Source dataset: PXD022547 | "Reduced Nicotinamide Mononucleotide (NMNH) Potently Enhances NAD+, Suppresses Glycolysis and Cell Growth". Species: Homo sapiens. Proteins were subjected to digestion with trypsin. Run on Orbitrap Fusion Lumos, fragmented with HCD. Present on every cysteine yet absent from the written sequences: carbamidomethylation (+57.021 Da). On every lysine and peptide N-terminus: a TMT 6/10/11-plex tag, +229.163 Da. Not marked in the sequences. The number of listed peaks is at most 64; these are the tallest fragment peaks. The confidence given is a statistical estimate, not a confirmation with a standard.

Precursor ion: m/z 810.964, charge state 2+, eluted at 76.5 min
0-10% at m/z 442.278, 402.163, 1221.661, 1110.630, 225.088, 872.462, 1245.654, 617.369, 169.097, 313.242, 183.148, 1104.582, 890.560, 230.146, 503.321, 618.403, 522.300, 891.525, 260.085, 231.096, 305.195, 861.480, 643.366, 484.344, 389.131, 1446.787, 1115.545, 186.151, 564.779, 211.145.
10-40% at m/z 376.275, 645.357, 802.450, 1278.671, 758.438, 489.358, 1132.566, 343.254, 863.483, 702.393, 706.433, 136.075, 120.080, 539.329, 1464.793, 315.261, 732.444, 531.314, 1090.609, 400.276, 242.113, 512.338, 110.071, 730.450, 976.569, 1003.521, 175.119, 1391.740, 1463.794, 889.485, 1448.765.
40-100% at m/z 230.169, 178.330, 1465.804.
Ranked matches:
1) LGMNLMNELK: confident
Modified residues: only the fixed ones; Chemical formula: C65[13C]8H127N15[15N]2O19S2; Calculated mass: 1619.9145 Da; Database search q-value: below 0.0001; Protein match: Tumor protein D53 (TPD52L1, Q16890); Position in protein: 71-80; Residues the ladder does not order: none
Fragment annotation: 230.169 -> tag ion; 315.261 -> a1; 343.254 -> b1; 376.275 -> y1; 400.276 -> b2; 489.358 -> y2; 503.321 -> a3; 531.314 -> b3; 618.403 -> y3; 645.357 -> b4; 730.450 -> a5; 732.444 -> y4; 758.438 -> b5; 802.450 -> parent-NH3^2; 863.483 -> y5; 872.462 -> b6-NH3; 889.485 -> b6; 976.569 -> y6; 1003.521 -> b7; 1090.609 -> y7; 1115.545 -> b8-NH3; 1132.566 -> b8; 1221.661 -> y8; 1245.654 -> b9; 1278.671 -> y9